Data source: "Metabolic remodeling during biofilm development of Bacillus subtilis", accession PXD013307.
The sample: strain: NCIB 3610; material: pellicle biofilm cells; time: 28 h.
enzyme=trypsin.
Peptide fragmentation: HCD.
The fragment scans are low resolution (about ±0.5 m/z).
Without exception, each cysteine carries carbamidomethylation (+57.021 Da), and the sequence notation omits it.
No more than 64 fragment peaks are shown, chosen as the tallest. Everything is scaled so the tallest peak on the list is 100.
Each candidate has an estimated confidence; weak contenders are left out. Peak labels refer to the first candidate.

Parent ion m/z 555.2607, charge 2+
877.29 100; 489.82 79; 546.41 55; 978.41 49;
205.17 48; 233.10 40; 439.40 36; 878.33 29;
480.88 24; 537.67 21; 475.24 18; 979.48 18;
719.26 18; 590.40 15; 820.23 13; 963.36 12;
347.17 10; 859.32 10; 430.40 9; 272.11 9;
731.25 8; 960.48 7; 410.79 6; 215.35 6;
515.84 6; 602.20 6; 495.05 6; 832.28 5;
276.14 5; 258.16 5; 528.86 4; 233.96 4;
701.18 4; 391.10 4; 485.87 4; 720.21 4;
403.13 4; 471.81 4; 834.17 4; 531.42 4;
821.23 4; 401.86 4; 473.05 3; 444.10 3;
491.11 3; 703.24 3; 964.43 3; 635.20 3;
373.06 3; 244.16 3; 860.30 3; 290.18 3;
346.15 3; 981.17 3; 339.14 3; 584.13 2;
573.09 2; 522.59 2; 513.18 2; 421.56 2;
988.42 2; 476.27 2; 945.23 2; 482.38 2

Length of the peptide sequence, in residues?
Residue count: 10.

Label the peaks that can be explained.
y8 (877.29) | y9(2+) (489.82) | precursor-H2O(2+) (546.41) | y9 (978.41) | a2 (205.17) | b2 (233.10) | y8(2+) (439.40) | y8 13C (878.33) | y9-H2O(2+) (480.88) | y4 (475.24) | y9 13C (979.48) | y6 (719.26) | y5 (590.40) | y7 (820.23) | b9 (963.36) | y3 (347.17) | y8-H2O (859.32) | y8-H2O(2+) (430.40) | b3-H2O (272.11) | y9-H2O (960.48) | y2 (276.14) | y2-H2O (258.16) | b4 (391.10) | y6 13C (720.21) | y7 13C (821.23) | b9 13C (964.43) | b6 (635.20) | b4-H2O (373.06) | b3 (290.18) | y4 13C (476.27)

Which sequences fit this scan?
MTGTEDKAEK
Confidence in the match: 0.99

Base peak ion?
At m/z 877.29: y8, corresponding to the last 8 residues (GTEDKAEK), charge 1+.

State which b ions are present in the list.
b2, b3, b4, b6 and b9.

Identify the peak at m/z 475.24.
The annotation at m/z 475.24 is y4, which stands for the last 4 residues (KAEK), charge 1+.

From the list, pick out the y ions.
y2, y3, y4, y5, y6, y7, y8 and y9.